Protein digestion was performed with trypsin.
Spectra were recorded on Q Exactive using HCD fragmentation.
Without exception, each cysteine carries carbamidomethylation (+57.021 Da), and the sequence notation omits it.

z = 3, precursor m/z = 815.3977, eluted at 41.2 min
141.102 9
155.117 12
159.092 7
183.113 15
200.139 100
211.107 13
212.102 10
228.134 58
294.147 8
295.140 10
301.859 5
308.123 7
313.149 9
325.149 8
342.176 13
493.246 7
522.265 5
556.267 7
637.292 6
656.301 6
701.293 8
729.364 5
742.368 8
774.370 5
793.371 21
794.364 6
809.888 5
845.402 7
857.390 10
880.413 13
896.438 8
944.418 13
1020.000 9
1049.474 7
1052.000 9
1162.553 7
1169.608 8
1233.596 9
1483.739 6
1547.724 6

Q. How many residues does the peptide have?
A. Residue count: 21.

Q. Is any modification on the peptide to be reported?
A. Yes, this peptide has oxidation on M20.

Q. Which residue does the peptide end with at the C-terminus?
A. The residue is lysine (K).

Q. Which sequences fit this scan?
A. NINPSQTAAWQALQQHYAQM(ox)K
Match confidence: 99%

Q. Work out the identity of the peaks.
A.
159.092: W immonium
200.139: a2
211.107: b2-NH3
212.102: internal-NP
228.134: b2
294.147: y2
295.140: internal-PSQ-H2O
313.149: internal-PSQ
325.149: b3-NH3
342.176: b3
493.246: y4
556.267: internal-PSQTAA
637.292: b6-NH3
656.301: y5
729.364: y6-CH4SO
742.368: y12-CH4SO²⁺
774.370: y12²⁺
793.371: y6
809.888: y13²⁺
845.402: y14²⁺
880.413: b9-NH3
1020.000: y18-CH4SO²⁺
1049.474: y8
1052.000: y18²⁺
1162.553: y9
1233.596: y10
1483.739: y12-CH4SO
1547.724: y12